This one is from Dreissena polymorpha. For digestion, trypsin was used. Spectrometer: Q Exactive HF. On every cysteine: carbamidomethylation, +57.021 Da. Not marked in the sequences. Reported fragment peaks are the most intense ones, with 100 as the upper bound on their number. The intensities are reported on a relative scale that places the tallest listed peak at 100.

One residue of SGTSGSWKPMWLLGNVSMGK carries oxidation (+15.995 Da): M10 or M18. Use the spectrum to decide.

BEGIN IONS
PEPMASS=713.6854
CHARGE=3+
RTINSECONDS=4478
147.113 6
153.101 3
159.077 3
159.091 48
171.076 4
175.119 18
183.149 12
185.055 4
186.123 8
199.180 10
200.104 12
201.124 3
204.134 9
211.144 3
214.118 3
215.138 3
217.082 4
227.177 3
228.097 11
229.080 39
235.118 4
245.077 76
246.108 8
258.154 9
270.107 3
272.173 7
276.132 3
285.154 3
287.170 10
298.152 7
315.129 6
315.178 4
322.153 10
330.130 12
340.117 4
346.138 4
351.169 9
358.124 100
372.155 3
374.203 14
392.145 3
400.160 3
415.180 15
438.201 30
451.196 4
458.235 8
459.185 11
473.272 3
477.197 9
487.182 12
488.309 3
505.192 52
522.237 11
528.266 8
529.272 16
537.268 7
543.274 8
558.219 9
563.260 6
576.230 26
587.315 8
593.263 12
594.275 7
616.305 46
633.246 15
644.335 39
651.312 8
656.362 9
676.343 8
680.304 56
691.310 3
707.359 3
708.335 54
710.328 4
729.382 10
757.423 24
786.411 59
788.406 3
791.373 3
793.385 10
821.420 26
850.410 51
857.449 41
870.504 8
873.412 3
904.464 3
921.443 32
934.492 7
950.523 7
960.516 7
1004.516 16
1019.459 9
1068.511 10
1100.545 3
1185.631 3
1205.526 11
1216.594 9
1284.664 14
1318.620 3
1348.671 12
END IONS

Site = M18; peptide = SGTSGSWKPMWLLGNVSM[+15.9949]GK. Looking at y4+ at 438.201, y7+ at 708.335 and y8+ at 821.420, the match is with M18, not with M10.

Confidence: very high
Interpreted peaks:
147.113	y1+
159.091	immonium W
186.123	y2-H2O+
204.134	y2+
228.097	b3-H2O+
246.108	b3+
285.154	internal-LGN
287.170	y3-CH4SO+
315.129	b4-H2O+
351.169	y3+
372.155	b5-H2O+
374.203	y4-CH4SO+
415.180	internal-PMW
438.201	y4+
459.185	b6-H2O+
473.272	y5-CH4SO+
477.197	b6+
528.266	internal-PMWL
537.268	y5+
543.274	internal-WKPM
587.315	y6-CH4SO+
594.275	b11-H2O++
644.335	y7-CH4SO+
651.312	y6+
691.310	y7-NH3+
707.359	b13-H2O++
708.335	y7+
757.423	y8-CH4SO+
791.373	b8+
793.385	b15-NH3++
821.420	y8+
870.504	y9-CH4SO+
934.492	y9+
1019.459	b10+
1205.526	b11+
1318.620	b12+
1348.671	y12+